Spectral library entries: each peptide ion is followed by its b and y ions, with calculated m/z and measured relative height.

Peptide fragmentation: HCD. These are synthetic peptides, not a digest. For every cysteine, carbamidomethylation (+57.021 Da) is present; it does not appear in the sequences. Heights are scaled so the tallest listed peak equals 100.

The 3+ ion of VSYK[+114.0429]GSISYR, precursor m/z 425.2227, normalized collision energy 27
175.119 9 [y1]; 187.108 11 [b2]; 213.111 3 [y3^2]; 269.653 2 [y4^2]
296.658 1 [b4^2]; 338.182 13 [y2]; 425.214 100 [y3]; 462.749 18 [y7^2]
538.298 22 [y4]; 544.280 16 [y8^2]; 550.275 8 [b9^2]; 587.796 10 [y9^2]
592.309 2 [b4]; 625.330 13 [y5]; 649.330 3 [b5]; 682.352 61 [y6]
736.362 8 [b6]; 849.446 1 [b7]; 924.490 9 [y7]

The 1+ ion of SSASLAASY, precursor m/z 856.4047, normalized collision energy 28
175.071 8 [b2]; 182.081 8 [y1]; 246.108 25 [b3]; 269.113 46 [y2]
333.140 59 [b4]; 340.150 13 [y3]; 411.187 23 [y4]; 446.225 57 [b5]
517.262 100 [b6]; 524.271 21 [y5]; 588.299 61 [b7]; 611.304 8 [y6]
675.331 25 [b8]; 682.341 2 [y7]

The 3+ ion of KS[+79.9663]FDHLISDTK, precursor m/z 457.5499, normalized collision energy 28
147.113 29 [y1]; 248.160 100 [y2]; 348.131 25 [b5^2]; 363.187 4 [y3]
404.673 16 [b6^2]; 407.227 6 [y7^2]; 450.219 25 [y4]; 461.215 9 [b7^2]
538.275 3 [y9^2]; 558.196 4 [b4]; 562.245 20 [b9^2]; 563.304 38 [y5]
676.388 14 [y6]; 695.255 12 [b5]; 808.339 4 [b6]; 813.446 2 [y7]

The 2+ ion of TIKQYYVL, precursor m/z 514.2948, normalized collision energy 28
132.102 100 [y1]; 215.139 17 [b2]; 231.170 48 [y2]; 399.213 16 [b6^2]
448.747 10 [b7^2]; 471.293 10 [b4]; 634.356 45 [b5]; 797.419 84 [b6]
813.451 44 [y6]; 896.488 38 [b7]

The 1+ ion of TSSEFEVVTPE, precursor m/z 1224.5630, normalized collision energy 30
189.087 14 [b2]; 245.113 86 [y2]; 346.161 37 [y3]; 405.162 50 [b4]
552.230 53 [b5]; 681.273 93 [b6]; 780.341 100 [b7]; 879.409 24 [b8]

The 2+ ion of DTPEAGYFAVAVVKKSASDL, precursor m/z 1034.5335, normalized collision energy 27
217.082 3 [b2]; 334.161 1 [y3]; 443.177 6 [b4]; 492.230 3 [y5]
514.214 7 [b5]; 571.236 6 [b6]; 620.325 12 [y6]; 667.888 2 [y13^2]
734.299 10 [b7]; 748.420 15 [y7]; 749.419 5 [y14^2]; 777.930 6 [y15^2]
813.448 13 [y16^2]; 832.438 4 [b16^2]; 847.488 15 [y8]; 867.957 4 [b17^2]
881.368 7 [b8]; 911.473 5 [b18^2]; 926.496 100 [y18^2]; 946.557 9 [y9]
952.405 7 [b9]; 968.986 20 [b19^2]; 977.020 22 [y19^2]; 1017.594 24 [y10]
1051.473 8 [b10]; 1116.662 14 [y11]; 1122.510 5 [b11]; 1187.699 16 [y12]
1221.579 3 [b12]; 1320.647 3 [b13]; 1334.768 17 [y13]; 1497.831 5 [y14]
1554.853 12 [y15]; 1576.837 2 [b15]; 1625.890 5 [y16]; 1754.932 1 [y17]

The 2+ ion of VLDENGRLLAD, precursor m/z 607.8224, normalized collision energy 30
134.045 11 [y1]; 205.082 22 [y2]; 213.160 31 [b2]; 318.166 2 [y3]
328.187 12 [b3]; 392.701 5 [b7^2]; 449.243 7 [b8^2]; 505.785 2 [b9^2]
541.304 2 [b10^2]; 558.288 3 [y10^2]; 587.351 2 [y5]; 644.373 12 [y6]
758.416 26 [y7]; 784.395 6 [b7]; 887.458 21 [y8]; 897.479 16 [b8]
1002.485 100 [y9]; 1010.563 14 [b9]; 1081.600 2 [b10]; 1115.569 15 [y10]

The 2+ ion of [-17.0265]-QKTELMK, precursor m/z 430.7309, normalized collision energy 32
147.113 100 [y1]; 240.134 55 [b2]; 278.153 53 [y2]; 341.182 14 [b3]
375.215 9 [y6^2]; 391.237 23 [y3]; 470.225 24 [b4]; 520.280 21 [y4]
583.309 16 [b5]; 621.328 61 [y5]; 714.349 6 [b6]